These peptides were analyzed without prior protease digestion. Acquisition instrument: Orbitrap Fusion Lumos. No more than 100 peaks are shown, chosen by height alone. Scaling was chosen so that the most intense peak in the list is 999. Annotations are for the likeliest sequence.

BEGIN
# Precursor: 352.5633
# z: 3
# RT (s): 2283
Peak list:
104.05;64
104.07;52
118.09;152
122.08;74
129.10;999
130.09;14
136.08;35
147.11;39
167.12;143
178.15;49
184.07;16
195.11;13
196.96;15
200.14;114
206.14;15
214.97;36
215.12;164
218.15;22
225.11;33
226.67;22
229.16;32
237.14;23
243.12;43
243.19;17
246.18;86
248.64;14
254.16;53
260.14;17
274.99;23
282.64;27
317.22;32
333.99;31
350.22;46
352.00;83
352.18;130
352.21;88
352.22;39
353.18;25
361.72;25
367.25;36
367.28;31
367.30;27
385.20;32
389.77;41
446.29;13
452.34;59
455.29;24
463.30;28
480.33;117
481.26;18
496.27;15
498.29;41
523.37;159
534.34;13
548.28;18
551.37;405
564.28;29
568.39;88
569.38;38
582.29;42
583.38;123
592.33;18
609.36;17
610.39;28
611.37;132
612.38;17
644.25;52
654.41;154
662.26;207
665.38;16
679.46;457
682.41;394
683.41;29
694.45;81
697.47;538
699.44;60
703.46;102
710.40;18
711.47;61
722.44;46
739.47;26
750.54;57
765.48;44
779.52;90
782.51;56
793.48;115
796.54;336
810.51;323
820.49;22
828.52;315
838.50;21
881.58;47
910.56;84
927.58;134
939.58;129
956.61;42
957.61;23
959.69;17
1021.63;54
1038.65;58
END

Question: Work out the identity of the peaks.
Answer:
y1 +V 118.09
y2 +K 246.18
y3 +A 317.22
y7 796.54
y8 +M 927.58
b2 +KM 260.14
b6 739.47
b7 +A 810.51
y2-17 229.16
y7-17 779.52
y8-17 910.56
b2-17 243.12
b4-17 496.27
b4-17^2 248.64
b5-17 609.36
b6-17 722.44
b6-17^2 361.72
b7-17 793.48
a6 711.47
a7 782.51
Imm-M 104.05

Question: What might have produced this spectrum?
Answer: KMPRLIAKV - 99%

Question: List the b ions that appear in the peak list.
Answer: b2, b6 and b7.

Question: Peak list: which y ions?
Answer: y1, y2, y3, y7 and y8.

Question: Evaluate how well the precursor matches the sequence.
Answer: Calc. m/z 352.5634, error -0.4 ppm.

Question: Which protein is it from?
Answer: Eukaryotic translation initiation factor 5 (EIF5, P55010), residues 17 to 25.